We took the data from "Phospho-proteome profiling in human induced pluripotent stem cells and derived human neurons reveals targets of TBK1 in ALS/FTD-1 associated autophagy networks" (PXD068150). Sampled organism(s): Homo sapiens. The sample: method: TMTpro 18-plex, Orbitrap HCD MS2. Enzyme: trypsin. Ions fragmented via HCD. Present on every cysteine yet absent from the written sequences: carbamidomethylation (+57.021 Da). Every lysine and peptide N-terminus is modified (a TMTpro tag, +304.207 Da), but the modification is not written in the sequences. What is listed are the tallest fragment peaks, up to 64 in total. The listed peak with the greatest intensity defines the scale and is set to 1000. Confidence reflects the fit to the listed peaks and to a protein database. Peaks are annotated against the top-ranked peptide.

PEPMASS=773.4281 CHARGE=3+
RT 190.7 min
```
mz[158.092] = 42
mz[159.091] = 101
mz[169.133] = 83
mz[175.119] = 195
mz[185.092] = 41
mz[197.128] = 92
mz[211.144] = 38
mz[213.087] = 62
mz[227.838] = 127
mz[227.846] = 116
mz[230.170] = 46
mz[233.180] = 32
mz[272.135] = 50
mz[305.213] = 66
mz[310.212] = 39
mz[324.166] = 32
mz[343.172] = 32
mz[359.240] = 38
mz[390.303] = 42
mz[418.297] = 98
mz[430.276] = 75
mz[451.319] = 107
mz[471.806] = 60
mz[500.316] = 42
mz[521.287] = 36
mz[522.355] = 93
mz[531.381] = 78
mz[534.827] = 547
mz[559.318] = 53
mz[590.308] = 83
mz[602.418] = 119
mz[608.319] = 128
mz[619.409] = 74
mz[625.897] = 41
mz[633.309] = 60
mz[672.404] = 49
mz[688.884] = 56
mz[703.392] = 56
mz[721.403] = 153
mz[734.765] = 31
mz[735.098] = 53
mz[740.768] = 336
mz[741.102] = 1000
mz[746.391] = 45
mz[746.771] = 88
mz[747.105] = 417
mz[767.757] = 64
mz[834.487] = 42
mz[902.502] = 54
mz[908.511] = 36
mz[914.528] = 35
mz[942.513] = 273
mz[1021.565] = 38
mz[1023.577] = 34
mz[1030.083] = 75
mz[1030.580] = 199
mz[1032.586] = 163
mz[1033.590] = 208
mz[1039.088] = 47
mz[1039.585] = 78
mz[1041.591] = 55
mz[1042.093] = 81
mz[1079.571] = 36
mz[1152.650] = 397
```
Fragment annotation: {"y1+ +R": 175.12, "y5+": 633.31, "y6+ +L": 746.39, "y8+ +PV": 942.51, "y10+ +PL": 1152.65, "b1+ +I": 418.30, "b2+ +I": 531.38, "b3+ +A": 602.42, "b6++ +PSR": 471.81, "b7++ +G": 500.32, "b10++ +S[Phospho]PL": 688.88, "y1-NH3+": 158.09, "y2-NH3+": 272.14, "y3-NH3+": 343.17, "b8-H3PO4++": 534.83, "b13-H2O++": 834.49, "a1+": 390.30, "parent-H3PO4+++": 740.77, "parent-NH3+++": 767.76, "internal-LPV": 310.21, "imm(W)": 159.09, "cleaved tag": 305.21}
Proposed peptide: IIAPSRGS[Phospho]PLPVLSWANR
Estimated confidence: very strong, 99%
Modified residues: phosphorylation on S8
Calculated mass: 2317.2632 Da
Error: -0.3 ppm
Share of listed intensity explained: 39%
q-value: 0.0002
Protein: G1/S-specific cyclin-E1 (CCNE1, P24864)
Species: Homo sapiens